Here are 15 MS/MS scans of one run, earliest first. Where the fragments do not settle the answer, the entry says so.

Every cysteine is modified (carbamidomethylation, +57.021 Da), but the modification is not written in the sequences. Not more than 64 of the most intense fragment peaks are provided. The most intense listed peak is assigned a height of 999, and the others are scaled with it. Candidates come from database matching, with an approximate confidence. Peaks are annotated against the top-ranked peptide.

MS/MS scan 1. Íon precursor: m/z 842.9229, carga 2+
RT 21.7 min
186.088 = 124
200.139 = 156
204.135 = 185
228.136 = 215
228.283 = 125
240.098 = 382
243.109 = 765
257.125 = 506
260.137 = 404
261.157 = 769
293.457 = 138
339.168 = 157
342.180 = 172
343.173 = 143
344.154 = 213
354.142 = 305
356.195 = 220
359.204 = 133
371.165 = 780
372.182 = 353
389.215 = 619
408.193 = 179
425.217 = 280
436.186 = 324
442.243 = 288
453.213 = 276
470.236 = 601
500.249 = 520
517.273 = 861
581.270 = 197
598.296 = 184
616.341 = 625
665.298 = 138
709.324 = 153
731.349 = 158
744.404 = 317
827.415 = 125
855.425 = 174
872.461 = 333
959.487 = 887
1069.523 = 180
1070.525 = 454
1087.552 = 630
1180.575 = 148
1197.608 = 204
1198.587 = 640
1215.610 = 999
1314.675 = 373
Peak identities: none
Ranking: unidentified

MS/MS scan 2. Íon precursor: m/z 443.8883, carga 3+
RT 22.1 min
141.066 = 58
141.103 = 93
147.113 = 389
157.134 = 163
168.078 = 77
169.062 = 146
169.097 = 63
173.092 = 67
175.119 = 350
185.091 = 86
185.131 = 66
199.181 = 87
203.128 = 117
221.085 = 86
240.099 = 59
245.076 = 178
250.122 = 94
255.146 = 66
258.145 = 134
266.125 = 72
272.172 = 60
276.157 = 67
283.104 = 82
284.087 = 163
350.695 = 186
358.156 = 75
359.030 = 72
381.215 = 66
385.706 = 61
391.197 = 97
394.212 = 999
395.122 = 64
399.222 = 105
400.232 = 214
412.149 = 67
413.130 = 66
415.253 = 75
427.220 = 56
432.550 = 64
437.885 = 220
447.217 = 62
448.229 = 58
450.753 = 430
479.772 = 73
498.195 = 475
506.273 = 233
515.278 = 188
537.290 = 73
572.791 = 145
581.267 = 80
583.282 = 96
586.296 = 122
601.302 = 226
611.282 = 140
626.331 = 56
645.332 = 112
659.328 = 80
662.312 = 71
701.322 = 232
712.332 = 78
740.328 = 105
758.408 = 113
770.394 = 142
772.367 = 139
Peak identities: 175.12 = y1; 400.23 = y3; 350.70 = y6 2+; 394.21 = y7 2+; 450.75 = y8 2+; 515.28 = y9 2+; 572.79 = y10 2+; 601.30 = y11 2+; 626.33 = y5-NH3; 770.39 = y7-NH3; 385.71 = y7-NH3 2+; 506.27 = y9-H2O 2+; 168.08 = b2-H2O; 169.06 = b2-NH3; 283.10 = b3-H2O; 284.09 = b3-NH3; 412.15 = b4-H2O; 413.13 = b4-NH3; 437.89 = precursor-H2O 3+; 245.08 = int DE; 258.15 = int ISG
Ranking:
#1 QGDEISGSRPQR | very high, 99%

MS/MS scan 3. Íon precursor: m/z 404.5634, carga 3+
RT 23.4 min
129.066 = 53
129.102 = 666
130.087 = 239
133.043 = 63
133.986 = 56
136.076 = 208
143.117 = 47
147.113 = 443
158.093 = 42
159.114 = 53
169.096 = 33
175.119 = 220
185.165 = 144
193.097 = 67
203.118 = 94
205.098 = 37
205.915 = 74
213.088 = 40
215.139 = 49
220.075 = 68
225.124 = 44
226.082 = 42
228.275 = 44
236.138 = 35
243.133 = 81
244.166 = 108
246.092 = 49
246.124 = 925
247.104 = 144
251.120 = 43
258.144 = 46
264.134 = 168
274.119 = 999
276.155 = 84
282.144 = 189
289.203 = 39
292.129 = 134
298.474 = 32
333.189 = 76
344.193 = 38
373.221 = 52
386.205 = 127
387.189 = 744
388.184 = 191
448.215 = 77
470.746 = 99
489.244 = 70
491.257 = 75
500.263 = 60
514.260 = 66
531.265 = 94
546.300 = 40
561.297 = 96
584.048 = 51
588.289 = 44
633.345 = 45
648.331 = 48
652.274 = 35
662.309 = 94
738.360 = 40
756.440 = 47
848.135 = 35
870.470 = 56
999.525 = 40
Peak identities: none
Ranking: not identified

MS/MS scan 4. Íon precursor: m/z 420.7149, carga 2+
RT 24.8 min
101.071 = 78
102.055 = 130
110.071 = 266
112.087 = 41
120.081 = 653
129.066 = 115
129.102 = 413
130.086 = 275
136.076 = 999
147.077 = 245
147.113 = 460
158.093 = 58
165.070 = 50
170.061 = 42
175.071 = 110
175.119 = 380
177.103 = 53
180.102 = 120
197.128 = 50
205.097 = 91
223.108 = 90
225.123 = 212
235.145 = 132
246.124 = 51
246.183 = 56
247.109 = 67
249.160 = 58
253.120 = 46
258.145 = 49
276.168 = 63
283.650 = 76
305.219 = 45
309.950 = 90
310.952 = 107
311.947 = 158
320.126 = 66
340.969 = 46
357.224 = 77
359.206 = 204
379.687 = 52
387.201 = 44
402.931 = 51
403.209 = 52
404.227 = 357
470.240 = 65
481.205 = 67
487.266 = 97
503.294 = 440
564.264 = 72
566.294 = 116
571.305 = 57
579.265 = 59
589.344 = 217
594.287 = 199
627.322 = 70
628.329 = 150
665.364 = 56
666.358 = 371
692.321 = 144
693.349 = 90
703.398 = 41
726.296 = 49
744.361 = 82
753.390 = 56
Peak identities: 175.12 = y1; 276.17 = y2; 404.23 = y3; 503.29 = y4; 666.36 = y5; 753.39 = y6; 175.07 = b2; 158.09 = y1-NH3; 387.20 = y3-NH3; 320.13 = b3-H2O; 147.08 = a2; 101.07 = imm(Q); 112.09 = imm(R-NH3); 136.08 = imm(Y)
Ranking:
#1 SSYVQTR | very high, 98%

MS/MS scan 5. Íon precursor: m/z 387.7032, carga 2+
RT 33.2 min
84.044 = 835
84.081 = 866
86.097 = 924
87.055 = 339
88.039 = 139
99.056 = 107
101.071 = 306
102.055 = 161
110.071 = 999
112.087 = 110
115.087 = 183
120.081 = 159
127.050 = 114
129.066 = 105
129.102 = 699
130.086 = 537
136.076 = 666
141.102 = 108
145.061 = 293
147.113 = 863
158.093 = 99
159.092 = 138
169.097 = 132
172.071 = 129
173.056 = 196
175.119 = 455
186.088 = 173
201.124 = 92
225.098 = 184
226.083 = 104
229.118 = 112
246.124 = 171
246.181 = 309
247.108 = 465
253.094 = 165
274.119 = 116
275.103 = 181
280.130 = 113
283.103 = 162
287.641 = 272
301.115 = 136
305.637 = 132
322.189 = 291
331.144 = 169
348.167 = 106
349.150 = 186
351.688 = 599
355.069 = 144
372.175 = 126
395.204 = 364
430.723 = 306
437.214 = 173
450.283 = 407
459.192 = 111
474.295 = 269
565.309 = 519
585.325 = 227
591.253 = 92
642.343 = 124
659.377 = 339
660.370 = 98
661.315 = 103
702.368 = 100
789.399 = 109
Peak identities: none
Ranking: no peptide assigned
A peptide near this m/z would explain some peaks: QYGQNVASHDFRK (4+, m/z 388.19): 147.11 = y1; 349.15 = b3; 450.28 = y3; 565.31 = y4; 591.25 = b5; 702.37 = y5; 789.40 = y6

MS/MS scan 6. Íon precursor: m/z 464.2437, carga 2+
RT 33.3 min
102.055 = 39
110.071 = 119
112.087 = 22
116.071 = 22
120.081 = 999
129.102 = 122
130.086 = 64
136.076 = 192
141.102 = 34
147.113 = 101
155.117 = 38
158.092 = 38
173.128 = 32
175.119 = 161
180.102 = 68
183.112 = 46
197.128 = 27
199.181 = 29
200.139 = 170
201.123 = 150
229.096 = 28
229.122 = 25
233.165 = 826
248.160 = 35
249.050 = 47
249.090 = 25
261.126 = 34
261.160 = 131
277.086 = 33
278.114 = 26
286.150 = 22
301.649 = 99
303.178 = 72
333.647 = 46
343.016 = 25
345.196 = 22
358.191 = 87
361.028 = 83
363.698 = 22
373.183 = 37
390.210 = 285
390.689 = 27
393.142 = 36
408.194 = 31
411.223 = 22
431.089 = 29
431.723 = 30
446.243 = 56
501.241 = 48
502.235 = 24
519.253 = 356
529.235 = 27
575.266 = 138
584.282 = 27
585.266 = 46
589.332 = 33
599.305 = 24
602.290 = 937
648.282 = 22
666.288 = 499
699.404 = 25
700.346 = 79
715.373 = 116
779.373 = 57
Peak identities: 147.11 = y1; 248.16 = y2; 411.22 = y3; 599.31 = y5; 700.35 = y6; 129.10 = y1-H2O; 130.09 = y1-NH3; 200.14 = a2; 136.08 = imm(Y)
Ranking:
#1 NITSTYTK | moderate, 75%
Probable second peptide in the scan: FIM[+15.9949]ESGAR (2+, m/z 463.72): 175.12 = y1; 261.16 = b2; 303.18 = y3; 390.21 = y4; 408.19 = b3; 519.25 = y5; 666.29 = y6; 779.37 = y7

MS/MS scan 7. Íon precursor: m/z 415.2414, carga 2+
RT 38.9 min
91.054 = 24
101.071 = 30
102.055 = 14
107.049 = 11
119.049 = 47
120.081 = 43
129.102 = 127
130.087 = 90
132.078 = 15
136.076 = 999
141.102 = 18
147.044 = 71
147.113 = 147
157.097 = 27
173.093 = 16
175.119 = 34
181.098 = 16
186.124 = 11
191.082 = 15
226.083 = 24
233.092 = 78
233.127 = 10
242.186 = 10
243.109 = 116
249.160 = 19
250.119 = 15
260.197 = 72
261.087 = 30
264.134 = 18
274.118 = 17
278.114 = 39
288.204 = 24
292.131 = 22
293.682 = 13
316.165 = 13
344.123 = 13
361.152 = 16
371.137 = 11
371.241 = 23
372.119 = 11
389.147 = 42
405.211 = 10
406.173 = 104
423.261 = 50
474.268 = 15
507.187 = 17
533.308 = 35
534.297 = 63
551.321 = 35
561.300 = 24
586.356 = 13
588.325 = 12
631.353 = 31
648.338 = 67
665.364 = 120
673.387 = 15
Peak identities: 147.11 = y1; 260.20 = y2; 586.36 = y6; 293.68 = y6 2+; 673.39 = y7; 157.10 = b2; 130.09 = y1-NH3; 242.19 = y2-H2O; 665.36 = b8-H2O; 129.10 = a2
Ranking:
#1 GVSPAASIK | low, 60%

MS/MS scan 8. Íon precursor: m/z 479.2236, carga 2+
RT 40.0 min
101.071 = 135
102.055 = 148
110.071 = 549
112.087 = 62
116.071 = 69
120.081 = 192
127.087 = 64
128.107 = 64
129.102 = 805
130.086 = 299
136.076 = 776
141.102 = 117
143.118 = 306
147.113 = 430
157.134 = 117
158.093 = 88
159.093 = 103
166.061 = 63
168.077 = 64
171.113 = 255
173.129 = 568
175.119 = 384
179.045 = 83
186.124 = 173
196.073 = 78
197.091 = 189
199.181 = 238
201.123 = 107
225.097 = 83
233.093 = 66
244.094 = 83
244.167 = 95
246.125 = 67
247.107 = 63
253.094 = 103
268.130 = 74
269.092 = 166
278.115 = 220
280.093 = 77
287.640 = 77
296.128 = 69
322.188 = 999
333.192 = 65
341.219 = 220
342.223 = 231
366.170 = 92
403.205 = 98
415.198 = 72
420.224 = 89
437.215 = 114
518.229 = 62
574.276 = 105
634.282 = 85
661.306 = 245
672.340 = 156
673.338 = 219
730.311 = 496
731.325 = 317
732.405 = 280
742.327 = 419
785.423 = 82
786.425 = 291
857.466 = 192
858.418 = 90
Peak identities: 175.12 = y1; 322.19 = y2; 437.22 = y3; 158.09 = y1-NH3; 112.09 = imm(R-NH3); 120.08 = imm(F); 136.08 = imm(Y)
Ranking:
#1 KDNYDFR | very low, 35%

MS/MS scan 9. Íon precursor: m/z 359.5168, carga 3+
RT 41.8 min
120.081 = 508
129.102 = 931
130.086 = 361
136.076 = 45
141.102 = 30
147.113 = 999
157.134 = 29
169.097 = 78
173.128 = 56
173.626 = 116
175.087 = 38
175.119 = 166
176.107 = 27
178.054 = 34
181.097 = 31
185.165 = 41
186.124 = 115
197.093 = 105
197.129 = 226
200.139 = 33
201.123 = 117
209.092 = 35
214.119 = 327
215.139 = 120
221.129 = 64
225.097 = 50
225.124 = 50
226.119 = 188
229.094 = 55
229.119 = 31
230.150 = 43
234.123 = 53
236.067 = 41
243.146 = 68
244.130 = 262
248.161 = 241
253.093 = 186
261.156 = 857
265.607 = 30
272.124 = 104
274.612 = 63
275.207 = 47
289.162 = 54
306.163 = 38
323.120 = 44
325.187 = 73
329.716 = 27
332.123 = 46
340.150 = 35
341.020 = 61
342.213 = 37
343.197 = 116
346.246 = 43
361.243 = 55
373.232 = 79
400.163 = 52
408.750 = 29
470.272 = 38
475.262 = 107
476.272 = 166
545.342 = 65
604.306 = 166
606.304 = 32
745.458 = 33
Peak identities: none
Ranking: no reliable match

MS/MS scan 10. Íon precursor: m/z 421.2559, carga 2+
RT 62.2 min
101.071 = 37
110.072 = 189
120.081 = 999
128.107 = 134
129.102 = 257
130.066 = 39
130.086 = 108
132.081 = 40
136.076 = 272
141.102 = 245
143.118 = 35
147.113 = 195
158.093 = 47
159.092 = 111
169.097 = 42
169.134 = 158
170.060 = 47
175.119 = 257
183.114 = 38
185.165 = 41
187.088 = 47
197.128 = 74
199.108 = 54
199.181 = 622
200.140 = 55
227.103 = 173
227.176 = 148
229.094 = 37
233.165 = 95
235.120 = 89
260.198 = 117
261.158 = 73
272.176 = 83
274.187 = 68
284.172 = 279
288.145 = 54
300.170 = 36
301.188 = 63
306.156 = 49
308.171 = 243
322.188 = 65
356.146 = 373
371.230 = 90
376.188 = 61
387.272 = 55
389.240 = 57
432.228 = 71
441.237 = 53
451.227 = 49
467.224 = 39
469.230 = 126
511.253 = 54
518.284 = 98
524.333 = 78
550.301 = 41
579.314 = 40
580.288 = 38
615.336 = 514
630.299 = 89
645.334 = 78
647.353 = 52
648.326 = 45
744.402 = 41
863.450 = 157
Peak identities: 147.11 = y1; 260.20 = y2; 389.24 = y3; 518.28 = y4; 615.34 = y5; 308.17 = y5 2+; 227.18 = b2; 129.10 = y1-H2O; 130.09 = y1-NH3; 371.23 = y3-H2O; 199.18 = a2; 356.15 = int PEE; 469.23 = int LPEE
Ranking:
#1 LLPEELK | moderate, 70%
#2 LIPEEIK | very low, 20%
These differ only by I and L, which have the same mass.

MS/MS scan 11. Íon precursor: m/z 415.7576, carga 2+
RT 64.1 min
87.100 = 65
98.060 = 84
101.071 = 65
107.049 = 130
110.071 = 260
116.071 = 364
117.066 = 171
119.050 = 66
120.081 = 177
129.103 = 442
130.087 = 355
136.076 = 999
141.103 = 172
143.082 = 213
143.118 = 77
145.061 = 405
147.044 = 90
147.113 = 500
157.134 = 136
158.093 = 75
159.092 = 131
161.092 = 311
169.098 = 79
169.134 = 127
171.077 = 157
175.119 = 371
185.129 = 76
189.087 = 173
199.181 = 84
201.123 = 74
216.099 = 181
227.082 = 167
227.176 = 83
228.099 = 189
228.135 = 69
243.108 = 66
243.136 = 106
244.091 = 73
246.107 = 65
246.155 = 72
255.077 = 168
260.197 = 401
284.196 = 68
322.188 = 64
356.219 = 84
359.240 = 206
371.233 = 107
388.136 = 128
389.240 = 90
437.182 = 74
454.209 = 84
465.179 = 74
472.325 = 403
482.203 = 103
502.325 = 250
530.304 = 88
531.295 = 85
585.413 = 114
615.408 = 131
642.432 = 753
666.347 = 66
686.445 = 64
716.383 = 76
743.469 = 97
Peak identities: 175.12 = y1; 472.33 = y4; 585.41 = y5; 686.45 = y6; 145.06 = b2; 246.11 = b3; 158.09 = y1-NH3; 228.10 = b3-H2O; 117.07 = a2
Ranking:
#1 GSTLAILR | low, 60%
Probable second peptide in the scan: SGAIIELK (2+, m/z 415.75): 147.11 = y1; 216.10 = b3; 260.20 = y2; 389.24 = y3; 502.33 = y4; 615.41 = y5; 743.47 = y7

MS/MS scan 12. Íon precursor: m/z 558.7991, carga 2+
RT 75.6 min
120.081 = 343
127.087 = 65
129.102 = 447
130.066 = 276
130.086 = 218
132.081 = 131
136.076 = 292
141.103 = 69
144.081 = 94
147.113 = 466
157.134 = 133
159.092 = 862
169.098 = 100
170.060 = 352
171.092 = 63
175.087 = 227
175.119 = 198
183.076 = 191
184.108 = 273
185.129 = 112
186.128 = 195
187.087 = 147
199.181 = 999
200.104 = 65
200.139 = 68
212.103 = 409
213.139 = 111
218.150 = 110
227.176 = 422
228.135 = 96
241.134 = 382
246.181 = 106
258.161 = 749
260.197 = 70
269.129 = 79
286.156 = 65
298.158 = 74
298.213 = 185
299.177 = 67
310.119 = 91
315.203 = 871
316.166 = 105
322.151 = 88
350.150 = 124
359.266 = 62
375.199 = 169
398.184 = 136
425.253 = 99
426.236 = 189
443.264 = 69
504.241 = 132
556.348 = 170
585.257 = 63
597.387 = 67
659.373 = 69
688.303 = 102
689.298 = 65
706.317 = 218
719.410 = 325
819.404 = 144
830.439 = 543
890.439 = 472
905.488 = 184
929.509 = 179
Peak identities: 147.11 = y1; 227.18 = b2; 298.21 = b3; 129.10 = y1-H2O; 130.09 = y1-NH3; 199.18 = a2; 120.08 = imm(F)
Ranking:
#1 LLADPTFDPK | very low, 30%

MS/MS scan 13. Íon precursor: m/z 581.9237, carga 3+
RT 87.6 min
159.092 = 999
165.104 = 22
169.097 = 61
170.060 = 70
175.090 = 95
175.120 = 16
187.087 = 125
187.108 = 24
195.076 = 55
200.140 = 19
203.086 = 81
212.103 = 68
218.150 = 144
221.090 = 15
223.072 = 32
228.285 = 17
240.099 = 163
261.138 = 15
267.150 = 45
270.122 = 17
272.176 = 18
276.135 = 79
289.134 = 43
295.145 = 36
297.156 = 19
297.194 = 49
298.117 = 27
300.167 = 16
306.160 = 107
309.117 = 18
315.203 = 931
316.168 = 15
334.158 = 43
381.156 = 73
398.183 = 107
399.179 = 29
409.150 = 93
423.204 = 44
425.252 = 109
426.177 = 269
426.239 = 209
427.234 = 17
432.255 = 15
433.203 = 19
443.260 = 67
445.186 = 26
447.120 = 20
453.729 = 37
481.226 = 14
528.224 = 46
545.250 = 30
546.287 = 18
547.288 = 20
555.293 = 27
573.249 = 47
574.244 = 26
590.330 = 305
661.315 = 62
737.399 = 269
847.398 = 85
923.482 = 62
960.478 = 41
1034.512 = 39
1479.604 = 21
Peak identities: none
Ranking: no reliable match

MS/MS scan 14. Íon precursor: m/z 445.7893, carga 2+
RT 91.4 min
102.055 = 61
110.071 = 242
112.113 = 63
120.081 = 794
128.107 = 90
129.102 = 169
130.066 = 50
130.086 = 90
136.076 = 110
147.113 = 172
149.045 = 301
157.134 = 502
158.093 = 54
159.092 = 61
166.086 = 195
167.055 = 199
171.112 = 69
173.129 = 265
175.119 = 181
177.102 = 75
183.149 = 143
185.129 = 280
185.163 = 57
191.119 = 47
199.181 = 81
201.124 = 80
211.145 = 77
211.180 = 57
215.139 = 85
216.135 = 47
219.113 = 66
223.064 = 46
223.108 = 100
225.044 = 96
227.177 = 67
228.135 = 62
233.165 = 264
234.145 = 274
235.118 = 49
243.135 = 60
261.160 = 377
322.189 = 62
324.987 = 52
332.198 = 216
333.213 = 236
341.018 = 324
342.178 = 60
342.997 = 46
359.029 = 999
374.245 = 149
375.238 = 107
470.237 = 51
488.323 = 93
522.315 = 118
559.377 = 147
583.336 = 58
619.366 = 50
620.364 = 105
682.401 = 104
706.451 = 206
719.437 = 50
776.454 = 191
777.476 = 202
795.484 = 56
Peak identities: 147.11 = y1; 234.15 = y2; 333.21 = y3; 559.38 = y5; 706.45 = y6; 185.13 = b2; 332.20 = b3; 129.10 = y1-H2O; 130.09 = y1-NH3; 216.14 = y2-H2O; 215.14 = y4-NH3 2+; 157.13 = a2; 374.25 = int FII; 120.08 = imm(F)
Ranking:
#1 LAFIIVSK | high, 90%

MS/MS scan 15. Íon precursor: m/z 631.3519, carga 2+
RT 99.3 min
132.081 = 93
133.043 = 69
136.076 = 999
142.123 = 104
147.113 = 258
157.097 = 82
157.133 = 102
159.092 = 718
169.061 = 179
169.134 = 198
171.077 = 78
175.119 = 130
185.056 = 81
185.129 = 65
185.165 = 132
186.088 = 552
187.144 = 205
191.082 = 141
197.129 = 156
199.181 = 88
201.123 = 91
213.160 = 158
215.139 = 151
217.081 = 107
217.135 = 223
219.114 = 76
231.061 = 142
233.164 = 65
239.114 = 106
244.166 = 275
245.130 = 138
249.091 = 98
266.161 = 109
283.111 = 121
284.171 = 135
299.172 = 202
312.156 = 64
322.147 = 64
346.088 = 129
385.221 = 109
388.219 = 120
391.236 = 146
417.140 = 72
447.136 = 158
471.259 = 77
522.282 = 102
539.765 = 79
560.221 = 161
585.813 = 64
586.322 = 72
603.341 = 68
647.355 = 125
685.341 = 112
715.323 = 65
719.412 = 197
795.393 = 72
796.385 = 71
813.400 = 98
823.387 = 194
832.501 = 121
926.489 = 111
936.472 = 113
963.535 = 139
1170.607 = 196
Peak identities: 147.11 = y1; 244.17 = y2; 391.24 = y3; 719.41 = y7; 832.50 = y8; 963.54 = y9; 186.09 = b2; 299.17 = b3; 169.06 = b2-NH3
Ranking:
#1 GQIMIGSALFPK | high, 95%
Probable second peptide in the scan: ITDDDLTM[+15.9949]YWDDVKEQPFLQYHTHK (5+, m/z 631.69): 215.14 = b2; 284.17 = y2; 385.22 = y3; 522.28 = y4; 560.22 = b5; 685.34 = y5; 813.40 = y6; 926.49 = y7; 1170.61 = y9

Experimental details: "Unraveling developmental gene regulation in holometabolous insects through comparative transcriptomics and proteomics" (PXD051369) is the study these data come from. Biological source: Bombyx mori. The sample: material: whole animal; time: egg, freshly laid (white); stage: egg. Proteolysis: trypsin. Spectra were acquired by HCD fragmentation; the instrument was Orbitrap Exploris 480.